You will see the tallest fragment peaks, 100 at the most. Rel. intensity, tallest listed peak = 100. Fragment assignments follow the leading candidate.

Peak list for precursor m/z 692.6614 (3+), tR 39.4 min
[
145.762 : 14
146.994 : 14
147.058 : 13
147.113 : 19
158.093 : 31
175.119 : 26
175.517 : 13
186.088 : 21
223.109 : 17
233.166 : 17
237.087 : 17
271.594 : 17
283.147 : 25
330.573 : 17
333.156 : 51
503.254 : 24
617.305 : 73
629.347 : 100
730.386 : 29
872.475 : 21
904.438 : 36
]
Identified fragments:
mz,ion
175.119,y1 +R
503.254,y4 +EAQ
617.305,y5 +N
730.386,y6 +I
904.438,y7 +C(pam)
186.088,b2 +NA
333.156,b3 +F
158.093,a2
Matches:
1. NAFYIGSYQQC(pam)INEAQR: probable
Modified residues: propionamide on C11
Theoretical neutral mass: 2074.9531 Da
Mass error: +4.5 ppm
Explained intensity: 49%
Bonds covered: 7 of 16
Taxon: Homo sapiens

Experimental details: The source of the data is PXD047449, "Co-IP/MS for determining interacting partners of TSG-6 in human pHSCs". The sample analysed here came from Homo sapiens. Sample conditions: material: primary hepatic stellate cells; treatment: recombinant His-tagged TSG-6; time: 2 h; extract: anti-His tag co-immunoprecipitation. Digested with trypsin. Instrument: Orbitrap Fusion; fragmentation: HCD.